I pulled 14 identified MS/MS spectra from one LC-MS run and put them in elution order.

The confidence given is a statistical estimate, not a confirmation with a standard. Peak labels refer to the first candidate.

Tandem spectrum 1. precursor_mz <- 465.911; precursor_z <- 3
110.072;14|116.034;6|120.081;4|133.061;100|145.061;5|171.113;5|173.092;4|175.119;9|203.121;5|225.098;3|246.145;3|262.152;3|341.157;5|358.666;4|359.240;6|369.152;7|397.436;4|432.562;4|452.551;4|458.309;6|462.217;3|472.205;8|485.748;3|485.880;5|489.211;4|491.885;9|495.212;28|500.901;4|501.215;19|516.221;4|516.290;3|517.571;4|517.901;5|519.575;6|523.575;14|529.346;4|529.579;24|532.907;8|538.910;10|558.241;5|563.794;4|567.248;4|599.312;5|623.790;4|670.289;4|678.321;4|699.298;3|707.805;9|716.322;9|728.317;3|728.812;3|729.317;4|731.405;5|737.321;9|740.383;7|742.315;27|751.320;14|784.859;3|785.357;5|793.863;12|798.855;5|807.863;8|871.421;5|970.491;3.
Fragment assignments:
  175.119 y1+
  516.290 y4+
  740.383 y6+
  871.421 y7+
  970.491 y8+
  485.748 y8++
  563.794 y10++
  599.312 y11++
  171.113 a2+
  110.072 H immonium
Suggested sequence: TPAGVVMSHQNVR 90%
Calculated monoisotopic mass: 1394.7089 Da
Cleavages seen: 7 of 12
From protein: Long-chain-fatty-acid--AMP ligase FadD28 (fadD28, P9WQ59)

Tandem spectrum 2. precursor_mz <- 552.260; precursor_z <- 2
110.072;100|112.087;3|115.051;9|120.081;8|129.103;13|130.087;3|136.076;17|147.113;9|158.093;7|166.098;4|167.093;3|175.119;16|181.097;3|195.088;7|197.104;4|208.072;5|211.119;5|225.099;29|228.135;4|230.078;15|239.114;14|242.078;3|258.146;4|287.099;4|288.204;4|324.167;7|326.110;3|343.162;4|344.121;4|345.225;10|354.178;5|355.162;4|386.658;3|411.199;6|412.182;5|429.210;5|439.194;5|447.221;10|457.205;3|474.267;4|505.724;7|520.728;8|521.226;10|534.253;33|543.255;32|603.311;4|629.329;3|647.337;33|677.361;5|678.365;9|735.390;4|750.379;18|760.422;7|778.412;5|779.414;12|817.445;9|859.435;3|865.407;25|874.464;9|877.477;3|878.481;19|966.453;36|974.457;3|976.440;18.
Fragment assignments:
  175.119 y1+
  288.204 y2+
  345.225 y3+
  474.267 y4+
  603.311 y5+
  750.379 y6+
  865.407 y7+
  966.453 y8+
  239.114 b2+
  158.093 y1-NH3+
  211.119 a2+
  543.255 precursor-H2O++
  110.072 H immonium
  112.087 R-NH3 immonium
  120.081 F immonium
Suggested sequence: HTDFEEGLR 99%
Calculated monoisotopic mass: 1102.5043 Da
Cleavages seen: 8 of 8
From protein: dTDP-glucose 4,6-dehydratase (rmlB, P9WN65)
Another precursor seems to contribute: NDNLEKENK/2 at m/z 552.27, with y1+ 147.113, b2+ 230.078, b3+ 344.121, b4+ 457.205, y5+ 647.337, y6+ 760.422, y7+ 874.464

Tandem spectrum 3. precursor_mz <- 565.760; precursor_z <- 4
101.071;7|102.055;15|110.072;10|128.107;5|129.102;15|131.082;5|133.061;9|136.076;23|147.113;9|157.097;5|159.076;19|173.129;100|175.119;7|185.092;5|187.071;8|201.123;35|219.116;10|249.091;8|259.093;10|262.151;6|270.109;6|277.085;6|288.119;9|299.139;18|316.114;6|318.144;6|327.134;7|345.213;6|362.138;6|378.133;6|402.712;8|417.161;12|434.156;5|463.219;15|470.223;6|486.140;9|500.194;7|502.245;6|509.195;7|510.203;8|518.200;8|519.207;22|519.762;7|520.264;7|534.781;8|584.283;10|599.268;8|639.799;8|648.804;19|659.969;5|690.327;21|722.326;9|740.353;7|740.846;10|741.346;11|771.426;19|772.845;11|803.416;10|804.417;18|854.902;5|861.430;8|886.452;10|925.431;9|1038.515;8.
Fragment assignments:
  147.113 y1+
  502.245 y4+
  740.353 y6+
  925.431 y9+
  463.219 y9++
  1038.515 y10+
  519.762 y10++
  584.283 y11++
  648.804 y12++
  722.326 y13++
  772.845 y14++
  201.123 b2+
  129.102 y1-H2O+
  804.417 y8-CH4SO+
  861.430 y9-CH4SO+
  639.799 y12-H2O++
  690.327 y13-CH4SO++
  740.846 y14-CH4SO++
  470.223 b5-H2O+
  599.268 b6-H2O+
  173.129 a2+
  270.109 int. TGE-H2O
  288.119 int. TGE
  316.114 int. GEE
  378.133 int. TM(ox)E
  417.161 int. TGEE
  102.055 E immonium
  110.072 H immonium
  520.264 y10++ isotope
  741.346 y14-CH4SO++ isotope
Suggested sequence: TVTGEEVTM(ox)EELGGAHTHM(ox)AK 99%
Calculated monoisotopic mass: 2259.0147 Da
Cleavages seen: 10 of 20
From protein: Biotin-dependent acetyl-/propionyl-coenzyme A carboxylase beta5 subunit (accD5, P9WQH7)

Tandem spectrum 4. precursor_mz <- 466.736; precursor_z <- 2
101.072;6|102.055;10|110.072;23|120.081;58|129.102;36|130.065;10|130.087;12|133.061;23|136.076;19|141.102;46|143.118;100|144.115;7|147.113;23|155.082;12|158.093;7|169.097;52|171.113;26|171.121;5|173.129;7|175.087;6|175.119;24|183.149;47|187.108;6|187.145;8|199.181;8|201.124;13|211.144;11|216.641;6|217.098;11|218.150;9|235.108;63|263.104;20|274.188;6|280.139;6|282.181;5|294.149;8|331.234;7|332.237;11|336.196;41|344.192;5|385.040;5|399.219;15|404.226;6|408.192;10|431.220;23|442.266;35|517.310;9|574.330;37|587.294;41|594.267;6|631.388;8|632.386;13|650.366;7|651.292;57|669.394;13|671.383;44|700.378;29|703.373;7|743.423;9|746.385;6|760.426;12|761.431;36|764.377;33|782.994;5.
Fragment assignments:
  147.113 y1+
  294.149 y2+
  408.192 y3+
  594.267 y4+
  651.292 y5+
  764.377 y6+
  431.220 y7++
  169.097 b2+
  282.181 b3+
  129.102 y1-H2O+
  130.087 y1-NH3+
  344.192 y3-CH4SO+
  587.294 y5-CH4SO+
  700.378 y6-CH4SO+
  399.219 y7-CH4SO++
  141.102 a2+
Suggested sequence: APIGWNM(ox)K 99%
Calculated monoisotopic mass: 931.4586 Da
Cleavages seen: 7 of 7
From protein: Enoyl-[acyl-carrier-protein] reductase [NADH] (inhA, P9WGR1)

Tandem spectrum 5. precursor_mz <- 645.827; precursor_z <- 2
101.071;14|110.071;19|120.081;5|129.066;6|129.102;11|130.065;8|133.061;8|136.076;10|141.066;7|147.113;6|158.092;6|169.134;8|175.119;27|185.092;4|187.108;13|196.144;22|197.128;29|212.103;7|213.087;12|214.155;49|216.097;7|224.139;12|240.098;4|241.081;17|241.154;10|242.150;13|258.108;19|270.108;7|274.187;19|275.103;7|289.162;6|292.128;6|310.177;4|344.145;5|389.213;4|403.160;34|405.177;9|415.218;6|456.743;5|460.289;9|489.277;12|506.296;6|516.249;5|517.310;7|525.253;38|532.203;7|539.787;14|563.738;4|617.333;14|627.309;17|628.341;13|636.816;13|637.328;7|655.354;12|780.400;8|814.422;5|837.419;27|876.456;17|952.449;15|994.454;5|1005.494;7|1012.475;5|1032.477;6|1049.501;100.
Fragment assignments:
  175.119 y1+
  289.162 y2+
  489.277 y4+
  617.333 y5+
  780.400 y6+
  837.419 y7+
  952.449 y8+
  1049.501 y9+
  525.253 y9++
  242.150 b2+
  158.092 y1-NH3+
  1032.477 y9-NH3+
  516.249 y9-H2O++
  224.139 b2-H2O+
  101.071 a1+
  214.155 a2+
  636.816 precursor-H2O++
  185.092 int. PD-CO
  213.087 int. PD
  270.108 int. PDG
  292.128 int. YQ
  136.076 Y immonium
Suggested sequence: QLPDGYQTVNR 99%
Calculated monoisotopic mass: 1289.6364 Da
Cleavages seen: 8 of 10
From protein: Uncharacterized ABC transporter permease Rv2563 (Rv2563, P9WG15)

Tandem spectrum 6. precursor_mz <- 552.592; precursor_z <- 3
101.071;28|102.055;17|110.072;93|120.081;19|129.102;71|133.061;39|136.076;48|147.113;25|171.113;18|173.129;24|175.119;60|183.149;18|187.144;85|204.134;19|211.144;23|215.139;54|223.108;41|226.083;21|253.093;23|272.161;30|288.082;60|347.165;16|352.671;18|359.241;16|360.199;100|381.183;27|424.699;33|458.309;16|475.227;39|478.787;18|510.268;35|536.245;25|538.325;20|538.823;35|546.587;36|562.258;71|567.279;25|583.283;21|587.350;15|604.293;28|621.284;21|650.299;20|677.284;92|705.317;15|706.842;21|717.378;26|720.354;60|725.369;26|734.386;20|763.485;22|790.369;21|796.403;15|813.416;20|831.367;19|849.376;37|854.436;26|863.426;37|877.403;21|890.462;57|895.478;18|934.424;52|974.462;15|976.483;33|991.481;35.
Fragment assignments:
  175.119 y1+
  360.199 y3+
  475.227 y4+
  562.258 y5+
  677.284 y6+
  790.369 y7+
  877.403 y8+
  934.424 y9+
  536.245 y10++
  650.299 y12++
  706.842 y13++
  226.083 b2-H2O+
  567.279 b5-H2O+
  705.317 b6-NH3+
  352.671 b6-H2O++
  381.183 b7-H2O++
  849.376 b8-NH3+
  424.699 b8-H2O++
  101.071 a1+
  546.587 precursor-H2O+++
  110.072 H immonium
Suggested sequence: QDLLDHGSIDSDGQR 99%
Calculated monoisotopic mass: 1654.7547 Da
Cleavages seen: 11 of 14
From protein: Multifunctional 2-oxoglutarate metabolism enzyme (kgd, P9WIS5)

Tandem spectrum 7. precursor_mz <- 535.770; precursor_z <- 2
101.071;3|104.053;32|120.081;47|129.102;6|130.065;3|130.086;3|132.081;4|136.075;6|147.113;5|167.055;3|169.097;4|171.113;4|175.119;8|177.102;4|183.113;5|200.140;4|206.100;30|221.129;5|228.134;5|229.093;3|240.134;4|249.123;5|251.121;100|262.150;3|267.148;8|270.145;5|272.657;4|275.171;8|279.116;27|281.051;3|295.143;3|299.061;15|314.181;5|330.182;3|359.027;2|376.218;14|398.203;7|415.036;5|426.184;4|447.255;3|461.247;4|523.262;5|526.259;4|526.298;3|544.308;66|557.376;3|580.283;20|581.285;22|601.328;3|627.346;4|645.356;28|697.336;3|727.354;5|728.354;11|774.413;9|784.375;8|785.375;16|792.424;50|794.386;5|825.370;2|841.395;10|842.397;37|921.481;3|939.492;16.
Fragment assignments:
  147.113 y1+
  275.171 y3+
  376.218 y4+
  447.255 y5+
  544.308 y6+
  272.657 y6++
  645.356 y7+
  792.424 y8+
  939.492 y9+
  279.116 b2+
  426.184 b3+
  129.102 y1-H2O+
  130.086 y1-NH3+
  200.140 y2-H2O+
  526.298 y6-H2O+
  627.346 y7-H2O+
  774.413 y8-H2O+
  921.481 y9-H2O+
  461.247 y9-H2O++
  251.121 a2+
  169.097 int. PA
  221.129 int. FT-CO
  249.123 int. FT
  267.148 int. FF-CO
  270.145 int. TPA
  295.143 int. FF
  398.203 int. PATGA
  104.053 M immonium
  120.081 F immonium
Suggested sequence: MFFTPATGAK 99%
Calculated monoisotopic mass: 1069.5267 Da
Cleavages seen: 8 of 9
From protein: Possible conserved transmembrane alanine and glycine rich protein (Rv2721c, I6XF52)

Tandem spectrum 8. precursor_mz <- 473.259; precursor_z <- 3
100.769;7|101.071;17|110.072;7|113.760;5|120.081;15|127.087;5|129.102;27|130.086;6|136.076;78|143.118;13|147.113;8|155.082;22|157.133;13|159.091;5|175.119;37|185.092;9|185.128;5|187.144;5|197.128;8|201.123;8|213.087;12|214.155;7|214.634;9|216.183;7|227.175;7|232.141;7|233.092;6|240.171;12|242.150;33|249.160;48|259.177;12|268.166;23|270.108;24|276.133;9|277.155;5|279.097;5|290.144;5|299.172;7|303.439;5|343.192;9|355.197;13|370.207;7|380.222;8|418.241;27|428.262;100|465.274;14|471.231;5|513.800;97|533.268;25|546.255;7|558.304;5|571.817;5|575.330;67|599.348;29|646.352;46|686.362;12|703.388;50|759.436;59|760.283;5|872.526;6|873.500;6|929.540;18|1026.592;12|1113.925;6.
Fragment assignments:
  175.119 y1+
  290.144 y2+
  418.241 y3+
  533.268 y4+
  646.352 y5+
  759.436 y6+
  380.222 y6++
  872.526 y7+
  929.540 y8+
  465.274 y8++
  1026.592 y9+
  513.800 y9++
  277.155 b2+
  546.255 b5+
  249.160 a2+
  127.087 int. PG-CO
  155.082 int. PG
  185.092 int. DP-CO
  213.087 int. DP
  227.175 int. II
  268.166 int. PGI
  270.108 int. DPG
  279.097 int. YD
  136.076 Y immonium
Suggested sequence: IYDPGIILDKDR 99%
Calculated monoisotopic mass: 1416.7613 Da
Cleavages seen: 10 of 11
From protein: Putative diacylated glycolipid transporter LprF (lprF, P9WK47)

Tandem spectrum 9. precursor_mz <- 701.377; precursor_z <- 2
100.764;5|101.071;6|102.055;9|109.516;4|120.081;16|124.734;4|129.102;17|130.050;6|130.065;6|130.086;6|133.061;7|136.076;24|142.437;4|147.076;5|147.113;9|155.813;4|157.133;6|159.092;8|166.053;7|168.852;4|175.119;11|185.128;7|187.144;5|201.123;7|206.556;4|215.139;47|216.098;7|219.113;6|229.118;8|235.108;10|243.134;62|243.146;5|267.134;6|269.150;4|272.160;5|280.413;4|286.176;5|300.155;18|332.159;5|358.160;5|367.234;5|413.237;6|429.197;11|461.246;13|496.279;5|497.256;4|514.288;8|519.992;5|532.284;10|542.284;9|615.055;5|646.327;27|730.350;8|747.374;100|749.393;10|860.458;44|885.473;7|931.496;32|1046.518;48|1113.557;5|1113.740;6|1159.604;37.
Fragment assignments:
  175.119 y1+
  461.246 y4+
  532.284 y5+
  646.327 y6+
  747.374 y7+
  860.458 y8+
  931.496 y9+
  1046.518 y10+
  1159.604 y11+
  243.134 b2+
  542.284 b5+
  730.350 y7-NH3+
  215.139 a2+
  514.288 a5+
  157.133 int. AI-CO
  185.128 int. AI
  201.123 int. LD-CO
  216.098 int. TN
  229.118 int. LD
  286.176 int. AIT
  300.155 int. LDA
  358.160 int. ELD
  413.237 int. LDAI
  429.197 int. ELDA
  102.055 E immonium
Suggested sequence: LELDAITNAANTR 90%
Calculated monoisotopic mass: 1400.7260 Da
Cleavages seen: 9 of 12
From protein: Uncharacterized protein Rv1899c (Rv1899c, P9WK29)

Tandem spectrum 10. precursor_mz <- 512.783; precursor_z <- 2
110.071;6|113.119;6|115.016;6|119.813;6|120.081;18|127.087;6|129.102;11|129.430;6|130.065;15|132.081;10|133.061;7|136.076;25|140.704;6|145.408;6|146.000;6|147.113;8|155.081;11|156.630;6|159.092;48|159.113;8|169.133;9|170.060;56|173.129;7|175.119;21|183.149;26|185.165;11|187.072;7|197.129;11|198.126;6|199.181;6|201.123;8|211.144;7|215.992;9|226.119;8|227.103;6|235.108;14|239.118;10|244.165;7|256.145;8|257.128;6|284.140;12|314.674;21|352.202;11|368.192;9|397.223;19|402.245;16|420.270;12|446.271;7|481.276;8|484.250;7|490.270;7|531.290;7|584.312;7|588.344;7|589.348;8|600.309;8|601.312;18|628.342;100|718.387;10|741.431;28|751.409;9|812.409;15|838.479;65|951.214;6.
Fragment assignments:
  175.119 y1+
  402.245 y4+
  531.290 y5+
  628.342 y6+
  314.674 y6++
  741.431 y7+
  838.479 y8+
  284.140 b2+
  397.223 b3+
  256.145 a2+
  159.092 W immonium
Suggested sequence: WPLPEAGVR 99%
Calculated monoisotopic mass: 1023.5502 Da
Cleavages seen: 6 of 8
From protein: Probable peptidoglycan biosynthesis protein MviN (mviN, P9WJK3)

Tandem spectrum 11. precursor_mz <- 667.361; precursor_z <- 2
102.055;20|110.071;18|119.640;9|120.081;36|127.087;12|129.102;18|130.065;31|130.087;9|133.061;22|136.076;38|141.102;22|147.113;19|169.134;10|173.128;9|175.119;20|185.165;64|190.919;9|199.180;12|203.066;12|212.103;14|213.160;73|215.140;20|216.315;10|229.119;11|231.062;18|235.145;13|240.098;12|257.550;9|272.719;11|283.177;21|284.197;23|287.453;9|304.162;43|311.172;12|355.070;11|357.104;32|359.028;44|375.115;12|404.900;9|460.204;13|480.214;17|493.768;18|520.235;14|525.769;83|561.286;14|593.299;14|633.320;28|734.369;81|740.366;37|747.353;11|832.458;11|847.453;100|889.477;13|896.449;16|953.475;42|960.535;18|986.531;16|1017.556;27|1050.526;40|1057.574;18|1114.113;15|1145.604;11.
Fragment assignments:
  147.113 y1+
  480.214 y4+
  593.299 y5+
  740.366 y6+
  896.449 y8+
  953.475 y9+
  1050.526 y10+
  525.769 y10++
  561.286 y11++
  213.160 b2+
  284.197 b3+
  129.102 y1-H2O+
  130.087 y1-NH3+
  832.458 y8-CH4SO+
  889.477 y9-CH4SO+
  986.531 y10-CH4SO+
  493.768 y10-CH4SO++
  1057.574 y11-CH4SO+
  185.165 a2+
  212.103 int. PGG
  311.172 int. PGGV
  102.055 E immonium
  120.081 F immonium
Suggested sequence: LVAPGGVFLEM(ox)GK 99%
Calculated monoisotopic mass: 1332.7112 Da
Cleavages seen: 8 of 12
From protein: Mycoketide-CoA synthase (pks12, I6XD69)
Another precursor seems to contribute: DDSGLLTLTDER/2 at m/z 667.83, with y1+ 175.119, b2+ 231.062, y2+ 304.162, b4+ 375.115, y4+ 520.235, y5+ 633.320, y6+ 734.369, y7+ 847.453, y8+ 960.535, y9+ 1017.556

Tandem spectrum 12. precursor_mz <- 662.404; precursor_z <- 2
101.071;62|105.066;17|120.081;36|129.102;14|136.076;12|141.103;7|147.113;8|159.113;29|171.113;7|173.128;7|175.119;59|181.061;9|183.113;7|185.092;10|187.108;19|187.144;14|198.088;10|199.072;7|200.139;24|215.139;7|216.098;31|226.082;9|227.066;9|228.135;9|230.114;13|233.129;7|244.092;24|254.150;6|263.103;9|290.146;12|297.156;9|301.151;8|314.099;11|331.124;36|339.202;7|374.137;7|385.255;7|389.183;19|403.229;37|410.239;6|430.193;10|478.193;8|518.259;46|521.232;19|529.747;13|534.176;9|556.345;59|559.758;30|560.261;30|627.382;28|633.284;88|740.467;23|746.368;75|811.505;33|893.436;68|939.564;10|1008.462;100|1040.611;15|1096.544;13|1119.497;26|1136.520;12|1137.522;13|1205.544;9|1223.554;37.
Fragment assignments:
  147.113 y1+
  556.345 y6+
  627.382 y7+
  740.467 y8+
  811.505 y9+
  939.564 y10+
  1040.611 y11+
  171.113 b2+
  129.102 y1-H2O+
  200.139 y2-H2O+
  101.071 Q immonium
Suggested sequence: IGITQALAPGLAAK 90%
Calculated monoisotopic mass: 1322.7922 Da
Cleavages seen: 8 of 13
From protein: 3-oxoacyl-[acyl-carrier-protein] reductase [NADH] (fabG4, I6Y778)
Another precursor seems to contribute: VSQDFLDDLDR/2 at m/z 661.81, with y1+ 175.119, b2+ 187.108, y2+ 290.146, y3+ 403.229, b4+ 430.193, y4+ 518.259, y5+ 633.284, y6+ 746.368, y7+ 893.436, y8+ 1008.462, y9+ 1136.520, y10+ 1223.554

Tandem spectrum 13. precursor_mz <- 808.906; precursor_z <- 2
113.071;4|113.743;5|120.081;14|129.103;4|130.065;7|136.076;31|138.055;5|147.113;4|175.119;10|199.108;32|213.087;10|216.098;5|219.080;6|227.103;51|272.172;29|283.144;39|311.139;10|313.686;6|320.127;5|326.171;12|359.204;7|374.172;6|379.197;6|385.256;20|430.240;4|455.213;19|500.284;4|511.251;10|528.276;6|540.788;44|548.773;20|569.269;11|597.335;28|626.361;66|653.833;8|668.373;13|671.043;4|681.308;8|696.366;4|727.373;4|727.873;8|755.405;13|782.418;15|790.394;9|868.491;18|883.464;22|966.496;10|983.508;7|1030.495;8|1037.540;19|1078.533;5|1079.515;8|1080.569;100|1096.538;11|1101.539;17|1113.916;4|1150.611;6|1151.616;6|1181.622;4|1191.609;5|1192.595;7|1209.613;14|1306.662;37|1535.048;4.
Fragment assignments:
  175.119 y1+
  359.204 y3+
  430.240 y4+
  626.361 y6+
  755.405 y7+
  868.491 y8+
  983.508 y9+
  1080.569 y10+
  540.788 y10++
  1209.613 y11+
  1306.662 y12+
  653.833 y12++
  727.373 y13++
  311.139 b2+
  966.496 y9-NH3+
  1191.609 y11-H2O+
  1192.595 y11-NH3+
  283.144 a2+
  199.108 int. PE-CO
  213.087 int. PD
  227.103 int. PE
  326.171 int. PDL
  374.172 int. FPE
  455.213 int. EPDL
  681.308 int. PEPDLE
  120.081 F immonium
  136.076 Y immonium
  727.873 y13++ isotope
Suggested sequence: YFPEPDLEPVAPSR 90%
Calculated monoisotopic mass: 1615.7882 Da
Cleavages seen: 11 of 13
From protein: Aspartyl/glutamyl-tRNA(Asn/Gln) amidotransferase subunit B (gatB, P9WN61)
Another precursor seems to contribute: VGVTGNPANTNALIAM(ox)TNAPDIPR/3 at m/z 808.41, with y2+ 272.172, y3+ 385.256, y4+ 500.284, b6+ 528.276, y5+ 597.335, y6+ 668.373, b8+ 696.366, y7+ 782.418, y8+ 883.464, y9+ 1030.495, b12+ 1096.538, y10+ 1101.539

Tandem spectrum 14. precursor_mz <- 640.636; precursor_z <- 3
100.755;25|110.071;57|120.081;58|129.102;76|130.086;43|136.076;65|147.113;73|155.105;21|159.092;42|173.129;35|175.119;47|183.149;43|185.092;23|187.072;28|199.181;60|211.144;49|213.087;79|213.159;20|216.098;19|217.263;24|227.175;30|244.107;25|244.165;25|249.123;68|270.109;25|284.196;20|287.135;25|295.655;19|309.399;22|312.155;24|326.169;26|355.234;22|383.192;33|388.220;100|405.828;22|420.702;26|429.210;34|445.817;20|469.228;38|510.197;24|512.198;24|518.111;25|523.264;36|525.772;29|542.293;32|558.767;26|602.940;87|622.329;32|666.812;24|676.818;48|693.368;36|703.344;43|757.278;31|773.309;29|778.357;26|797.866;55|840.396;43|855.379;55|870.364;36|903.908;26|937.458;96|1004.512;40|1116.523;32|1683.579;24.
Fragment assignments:
  147.113 y1+
  388.220 y4+
  703.344 y6+
  840.396 y7+
  420.702 y7++
  937.458 y8+
  469.228 y8++
  525.772 y9++
  797.866 y14++
  855.379 y15++
  903.908 y16++
  602.940 y16+++
  211.144 b2+
  326.169 b3+
  383.192 b4+
  870.364 b8+
  129.102 y1-H2O+
  130.086 y1-NH3+
  183.149 a2+
  270.109 int. PDG
  110.071 H immonium
  159.092 W immonium
Suggested sequence: LPDGWDADLPHWEPGSK 99%
Calculated monoisotopic mass: 1918.8850 Da
Cleavages seen: 10 of 16
From protein: Transketolase (tkt, P9WG25)

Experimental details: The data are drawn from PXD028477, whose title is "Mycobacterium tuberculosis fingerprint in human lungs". The study covers Homo sapiens and Mycobacterium tuberculosis H37Rv. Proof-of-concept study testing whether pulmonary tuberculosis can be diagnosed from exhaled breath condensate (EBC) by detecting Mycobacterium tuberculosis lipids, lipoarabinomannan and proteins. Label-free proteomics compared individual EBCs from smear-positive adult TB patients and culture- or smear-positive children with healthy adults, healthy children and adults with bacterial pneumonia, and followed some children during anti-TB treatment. Sample details: material: exhaled breath condensate; extract: total protein, trypsin digest. The protease used was trypsin. Instrument | Q Exactive HF-X.